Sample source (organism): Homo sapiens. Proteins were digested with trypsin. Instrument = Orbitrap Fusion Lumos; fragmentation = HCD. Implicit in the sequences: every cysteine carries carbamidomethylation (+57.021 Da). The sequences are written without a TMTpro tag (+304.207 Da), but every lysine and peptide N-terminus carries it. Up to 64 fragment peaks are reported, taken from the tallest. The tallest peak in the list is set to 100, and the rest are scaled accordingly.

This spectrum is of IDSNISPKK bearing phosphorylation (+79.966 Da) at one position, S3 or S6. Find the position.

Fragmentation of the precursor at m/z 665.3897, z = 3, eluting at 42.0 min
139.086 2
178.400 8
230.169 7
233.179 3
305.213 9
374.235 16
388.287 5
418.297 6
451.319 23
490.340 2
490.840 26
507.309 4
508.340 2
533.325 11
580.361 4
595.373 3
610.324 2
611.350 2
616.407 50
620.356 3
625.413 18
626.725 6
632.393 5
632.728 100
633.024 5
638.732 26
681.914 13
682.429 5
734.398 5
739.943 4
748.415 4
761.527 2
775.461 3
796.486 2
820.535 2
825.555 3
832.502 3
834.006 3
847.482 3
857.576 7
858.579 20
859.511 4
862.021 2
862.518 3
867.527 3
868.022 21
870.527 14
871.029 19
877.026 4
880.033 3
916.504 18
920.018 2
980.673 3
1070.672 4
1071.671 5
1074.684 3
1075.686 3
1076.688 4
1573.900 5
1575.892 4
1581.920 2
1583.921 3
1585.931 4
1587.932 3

The signal assigned to b3 at 620.356, b4 at 734.398 and b5 at 847.482 is compatible with S6 and not with S3. The peptide is IDSNIS[Phospho]PKK, with the modification on S6.

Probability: 0.99
Matched peaks:
* 305.213 = tag ion
* 418.297 = b1
* 451.319 = y1
* 490.840 = y3^2+
* 533.325 = b2
* 620.356 = b3
* 632.728 = p-H3PO4^3+
* 682.429 = y7-H3PO4^2+
* 734.398 = b4
* 739.943 = y8-H3PO4^2+
* 847.482 = b5
* 916.504 = b6-H3PO4
* 980.673 = y3